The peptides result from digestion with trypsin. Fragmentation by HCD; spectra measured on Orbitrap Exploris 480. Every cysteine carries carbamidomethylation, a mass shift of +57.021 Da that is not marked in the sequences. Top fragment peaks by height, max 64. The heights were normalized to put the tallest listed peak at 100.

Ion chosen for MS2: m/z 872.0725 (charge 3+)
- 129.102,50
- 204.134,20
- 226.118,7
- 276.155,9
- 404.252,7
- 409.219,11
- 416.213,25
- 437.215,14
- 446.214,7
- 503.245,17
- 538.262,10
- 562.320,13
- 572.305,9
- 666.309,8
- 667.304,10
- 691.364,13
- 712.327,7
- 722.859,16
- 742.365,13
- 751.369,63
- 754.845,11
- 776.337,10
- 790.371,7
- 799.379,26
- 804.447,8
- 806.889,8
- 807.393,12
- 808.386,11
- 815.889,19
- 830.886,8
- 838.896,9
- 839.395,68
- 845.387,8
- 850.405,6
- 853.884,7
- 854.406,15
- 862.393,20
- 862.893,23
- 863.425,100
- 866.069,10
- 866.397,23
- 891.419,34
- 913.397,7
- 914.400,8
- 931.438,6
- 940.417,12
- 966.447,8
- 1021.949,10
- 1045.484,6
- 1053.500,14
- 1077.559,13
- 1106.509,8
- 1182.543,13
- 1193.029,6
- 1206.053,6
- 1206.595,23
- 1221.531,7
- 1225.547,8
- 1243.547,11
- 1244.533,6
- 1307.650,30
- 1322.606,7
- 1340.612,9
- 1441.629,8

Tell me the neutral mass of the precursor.
The calculation (m/z − 1.00728) × 3 returns 2613.196 Da.

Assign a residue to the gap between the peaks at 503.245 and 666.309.
Gap 163.064: tyrosine (Y), residue mass 163.063.

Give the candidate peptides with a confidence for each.
1) KTDNITEENKGYDTNPQYSPDGK [near certain, 99%]

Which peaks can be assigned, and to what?
ion	m/z
y1-H2O	129.102
y2	204.134
y4	416.213
y8^2	446.214
y5	503.245
b5	572.305
y6	666.309
b13^2	754.845
b15-NH3^2	853.884
b15^2	862.393
b15^2+i	862.893
precursor-H2O^3	866.069
precursor-NH3^3	866.397
y8	891.419
b8-NH3	914.400
b8	931.438
y18^2	1021.949
b9	1045.484
y10	1106.509
y21^2	1193.029
y11	1221.531
b22-H2O^2	1225.547
y22^2	1243.547
y13	1441.629
Probably co-isolated: IEGHTECLIESAKEK, charge 2, m/z 872.43; its peaks: y2 276.155, y3 404.252, b4 437.215, b5 538.262, y5 562.320, b6 667.304, y6 691.364, y7 804.447, b8 940.417, b9 1053.500, y9 1077.559, b10 1182.543, y10 1206.595, y11 1307.650, b12 1340.612